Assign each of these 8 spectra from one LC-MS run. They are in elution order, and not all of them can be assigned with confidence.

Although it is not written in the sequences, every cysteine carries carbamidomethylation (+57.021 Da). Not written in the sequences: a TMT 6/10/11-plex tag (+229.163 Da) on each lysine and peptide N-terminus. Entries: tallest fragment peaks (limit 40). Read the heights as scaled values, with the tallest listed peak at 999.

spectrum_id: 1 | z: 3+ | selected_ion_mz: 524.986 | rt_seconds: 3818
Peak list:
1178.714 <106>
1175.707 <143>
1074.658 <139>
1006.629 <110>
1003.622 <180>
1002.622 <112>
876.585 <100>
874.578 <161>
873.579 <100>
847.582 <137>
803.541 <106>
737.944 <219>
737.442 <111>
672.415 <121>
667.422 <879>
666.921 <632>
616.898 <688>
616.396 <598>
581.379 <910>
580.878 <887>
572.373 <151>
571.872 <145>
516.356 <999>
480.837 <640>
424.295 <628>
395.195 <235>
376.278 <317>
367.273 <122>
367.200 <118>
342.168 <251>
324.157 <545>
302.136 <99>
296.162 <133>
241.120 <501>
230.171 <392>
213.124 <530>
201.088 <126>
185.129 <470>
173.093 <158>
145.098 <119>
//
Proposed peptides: {"ADFYGGKK": "40%"}
Matched peaks: 230.171 [tag ion], 367.273 [y2²⁺], 376.278 [y1], 424.295 [y4²⁺], 847.582 [y4]

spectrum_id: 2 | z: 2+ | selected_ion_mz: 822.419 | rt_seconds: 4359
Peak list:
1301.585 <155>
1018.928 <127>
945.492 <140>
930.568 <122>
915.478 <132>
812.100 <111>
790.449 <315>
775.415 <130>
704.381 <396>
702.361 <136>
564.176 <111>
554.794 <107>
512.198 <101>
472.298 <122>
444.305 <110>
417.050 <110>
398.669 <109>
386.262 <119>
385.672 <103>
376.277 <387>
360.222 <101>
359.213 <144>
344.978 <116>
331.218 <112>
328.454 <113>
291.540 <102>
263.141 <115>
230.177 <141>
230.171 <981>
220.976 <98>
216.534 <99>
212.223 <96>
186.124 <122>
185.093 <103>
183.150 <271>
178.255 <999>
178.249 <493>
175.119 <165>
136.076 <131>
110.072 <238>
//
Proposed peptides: no peptide assigned

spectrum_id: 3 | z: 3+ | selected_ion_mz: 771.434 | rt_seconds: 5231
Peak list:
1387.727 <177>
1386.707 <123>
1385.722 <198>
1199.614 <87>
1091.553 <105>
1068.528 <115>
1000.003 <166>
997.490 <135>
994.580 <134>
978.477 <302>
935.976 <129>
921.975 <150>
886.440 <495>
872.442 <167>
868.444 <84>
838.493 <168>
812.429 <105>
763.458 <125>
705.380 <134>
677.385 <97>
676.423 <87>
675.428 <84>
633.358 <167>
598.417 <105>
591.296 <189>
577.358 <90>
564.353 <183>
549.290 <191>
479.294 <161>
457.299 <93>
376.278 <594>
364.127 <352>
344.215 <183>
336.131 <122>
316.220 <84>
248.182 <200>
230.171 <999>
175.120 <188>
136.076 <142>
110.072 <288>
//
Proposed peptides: no peptide assigned

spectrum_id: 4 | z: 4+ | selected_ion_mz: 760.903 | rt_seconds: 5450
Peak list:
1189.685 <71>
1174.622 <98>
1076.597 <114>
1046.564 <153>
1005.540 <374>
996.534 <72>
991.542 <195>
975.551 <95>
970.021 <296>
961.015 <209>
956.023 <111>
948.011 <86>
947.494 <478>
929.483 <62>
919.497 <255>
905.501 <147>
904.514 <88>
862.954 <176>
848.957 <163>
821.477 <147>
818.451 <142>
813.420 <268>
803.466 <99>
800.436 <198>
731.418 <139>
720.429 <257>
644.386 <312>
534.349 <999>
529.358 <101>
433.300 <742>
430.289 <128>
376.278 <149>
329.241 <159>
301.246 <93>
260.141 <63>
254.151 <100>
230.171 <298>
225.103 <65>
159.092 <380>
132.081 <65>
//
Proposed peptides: unidentified

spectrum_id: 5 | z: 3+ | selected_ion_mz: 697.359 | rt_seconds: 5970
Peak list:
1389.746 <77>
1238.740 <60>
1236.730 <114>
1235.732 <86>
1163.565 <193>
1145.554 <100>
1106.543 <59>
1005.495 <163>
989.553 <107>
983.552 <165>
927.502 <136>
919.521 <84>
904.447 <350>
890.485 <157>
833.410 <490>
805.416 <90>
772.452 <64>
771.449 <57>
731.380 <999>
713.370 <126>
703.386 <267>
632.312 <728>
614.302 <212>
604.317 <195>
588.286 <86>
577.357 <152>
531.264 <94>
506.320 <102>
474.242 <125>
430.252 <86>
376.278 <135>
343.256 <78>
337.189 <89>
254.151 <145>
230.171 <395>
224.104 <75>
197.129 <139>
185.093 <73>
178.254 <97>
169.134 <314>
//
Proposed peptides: unknown

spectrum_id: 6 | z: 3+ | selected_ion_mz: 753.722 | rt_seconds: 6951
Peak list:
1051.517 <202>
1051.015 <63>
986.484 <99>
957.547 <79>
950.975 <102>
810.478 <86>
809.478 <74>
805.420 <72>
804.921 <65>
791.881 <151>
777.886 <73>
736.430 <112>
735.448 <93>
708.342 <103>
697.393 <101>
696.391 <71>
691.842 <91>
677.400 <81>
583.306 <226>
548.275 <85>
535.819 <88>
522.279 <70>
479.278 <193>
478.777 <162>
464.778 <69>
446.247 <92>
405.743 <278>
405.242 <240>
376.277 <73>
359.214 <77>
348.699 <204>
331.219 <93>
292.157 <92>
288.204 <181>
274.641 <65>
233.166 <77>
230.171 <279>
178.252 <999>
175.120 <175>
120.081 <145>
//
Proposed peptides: not identified

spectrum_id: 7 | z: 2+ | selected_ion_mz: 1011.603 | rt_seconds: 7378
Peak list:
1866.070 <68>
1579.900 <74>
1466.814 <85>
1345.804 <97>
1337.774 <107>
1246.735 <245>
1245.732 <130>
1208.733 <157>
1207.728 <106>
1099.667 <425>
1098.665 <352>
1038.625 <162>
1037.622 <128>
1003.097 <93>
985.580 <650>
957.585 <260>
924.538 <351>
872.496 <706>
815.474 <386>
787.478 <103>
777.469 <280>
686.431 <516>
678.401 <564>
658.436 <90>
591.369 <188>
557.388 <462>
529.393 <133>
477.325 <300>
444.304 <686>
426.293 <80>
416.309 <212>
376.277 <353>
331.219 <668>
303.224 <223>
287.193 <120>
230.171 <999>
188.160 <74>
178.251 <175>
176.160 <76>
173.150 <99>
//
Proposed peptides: {"TLLEGKASEMGAK": "75%"}
Matched peaks: 230.171 [tag ion], 303.224 [a1], 331.219 [b1], 376.277 [y1], 416.309 [a2], 426.293 [b2-H2O], 444.304 [b2], 529.393 [a3], 557.388 [b3], 658.436 [a4], 686.431 [b4]

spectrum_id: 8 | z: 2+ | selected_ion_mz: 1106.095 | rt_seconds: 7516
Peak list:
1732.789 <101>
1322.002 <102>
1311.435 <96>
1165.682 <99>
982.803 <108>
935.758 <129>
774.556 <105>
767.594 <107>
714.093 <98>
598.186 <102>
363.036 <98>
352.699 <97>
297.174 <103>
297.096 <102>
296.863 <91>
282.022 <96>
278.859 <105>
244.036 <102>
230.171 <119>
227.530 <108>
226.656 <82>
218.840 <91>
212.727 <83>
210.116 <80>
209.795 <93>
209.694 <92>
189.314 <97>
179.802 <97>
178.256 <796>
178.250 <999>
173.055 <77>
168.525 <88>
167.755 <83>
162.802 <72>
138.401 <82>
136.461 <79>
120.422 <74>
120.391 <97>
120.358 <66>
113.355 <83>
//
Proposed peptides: no reliable match

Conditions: This sample is of Desulfitobacterium hafniense DCB-2 origin. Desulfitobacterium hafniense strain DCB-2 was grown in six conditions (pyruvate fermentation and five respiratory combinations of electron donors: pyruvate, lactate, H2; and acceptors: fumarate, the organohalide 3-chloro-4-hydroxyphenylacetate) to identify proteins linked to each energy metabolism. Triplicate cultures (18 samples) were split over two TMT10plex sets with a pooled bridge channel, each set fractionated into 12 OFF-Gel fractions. Proteolysis was carried out with trypsin. Instrument = Orbitrap Fusion Lumos; fragmentation = HCD.